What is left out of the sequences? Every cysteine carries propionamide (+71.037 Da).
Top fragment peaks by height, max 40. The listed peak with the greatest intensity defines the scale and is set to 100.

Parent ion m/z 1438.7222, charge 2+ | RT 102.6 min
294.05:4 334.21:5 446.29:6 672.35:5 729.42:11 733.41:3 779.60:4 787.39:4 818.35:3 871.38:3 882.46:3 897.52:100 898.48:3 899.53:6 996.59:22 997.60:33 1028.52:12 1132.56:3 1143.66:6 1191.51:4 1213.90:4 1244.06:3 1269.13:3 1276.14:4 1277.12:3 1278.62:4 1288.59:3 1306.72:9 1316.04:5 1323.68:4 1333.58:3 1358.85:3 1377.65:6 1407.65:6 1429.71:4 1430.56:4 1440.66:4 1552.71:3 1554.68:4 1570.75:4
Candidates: {"(+26)-IVSSASTDLQDYTYYFVPAPWLSVK": "35%", "something else": "65%"}
Fragment ions:
mz,ion
446.29,y4
672.35,b7
729.42,y6
787.39,b8
882.46,b9-H2O
897.52,y8
996.59,y9
1028.52,b10
1143.66,y10
1276.14,y22²⁺
1288.59,b12-H2O
1306.72,y11
1407.65,b13
1429.71,prec-H2O²⁺
1552.71,b14-H2O
1570.75,b14

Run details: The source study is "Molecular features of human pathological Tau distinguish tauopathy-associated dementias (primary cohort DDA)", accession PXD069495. Biological source: Homo sapiens. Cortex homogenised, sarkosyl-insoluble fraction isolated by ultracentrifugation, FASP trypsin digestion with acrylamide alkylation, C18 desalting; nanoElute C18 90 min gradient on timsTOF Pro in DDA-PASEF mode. The sample: material: cerebral cortex; clinical group: chronic traumatic encephalopathy; extract: sarkosyl-insoluble fraction. Digested with trypsin. Which instrument? timsTOF Pro.